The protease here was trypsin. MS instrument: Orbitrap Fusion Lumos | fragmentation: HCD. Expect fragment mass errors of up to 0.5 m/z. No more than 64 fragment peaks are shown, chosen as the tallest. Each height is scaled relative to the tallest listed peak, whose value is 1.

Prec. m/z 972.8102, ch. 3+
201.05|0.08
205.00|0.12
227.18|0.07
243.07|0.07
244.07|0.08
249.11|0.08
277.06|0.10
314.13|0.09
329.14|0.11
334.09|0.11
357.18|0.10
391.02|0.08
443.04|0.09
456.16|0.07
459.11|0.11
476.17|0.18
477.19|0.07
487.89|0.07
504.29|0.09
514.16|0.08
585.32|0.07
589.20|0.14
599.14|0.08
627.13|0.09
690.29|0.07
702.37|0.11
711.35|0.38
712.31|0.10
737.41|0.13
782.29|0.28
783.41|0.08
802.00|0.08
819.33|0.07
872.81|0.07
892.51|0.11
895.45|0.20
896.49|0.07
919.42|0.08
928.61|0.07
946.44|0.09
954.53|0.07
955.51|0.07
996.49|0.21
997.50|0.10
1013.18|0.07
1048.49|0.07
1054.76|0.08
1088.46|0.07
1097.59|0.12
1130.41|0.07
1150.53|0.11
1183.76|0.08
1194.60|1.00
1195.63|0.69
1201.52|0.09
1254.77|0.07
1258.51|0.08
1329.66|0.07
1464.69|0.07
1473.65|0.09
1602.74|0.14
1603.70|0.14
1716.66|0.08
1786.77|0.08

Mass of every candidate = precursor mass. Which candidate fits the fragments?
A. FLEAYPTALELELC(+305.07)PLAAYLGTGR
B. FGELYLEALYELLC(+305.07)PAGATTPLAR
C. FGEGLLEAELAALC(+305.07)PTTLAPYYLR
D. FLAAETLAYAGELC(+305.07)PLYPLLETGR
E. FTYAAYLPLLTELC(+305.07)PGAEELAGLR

Option C.

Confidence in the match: 0.90
Matched peaks: 205.00 b2; 334.09 b3; 391.02 b4; 476.17 a5; 504.29 b5; 711.35 y5; 712.31 y5 13C; 782.29 y6; 783.41 y6 13C; 802.00 y11(2+); 895.45 y7; 896.49 y7 13C; 946.44 b9; 996.49 y8; 997.50 y8 13C; 1097.59 y9; 1130.41 b11; 1150.53 y18(2+); 1194.60 y10; 1195.63 y10 13C; 1201.52 b12; 1254.77 y20-H2O(2+); 1602.74 y11; 1603.70 y11 13C; 1786.77 y13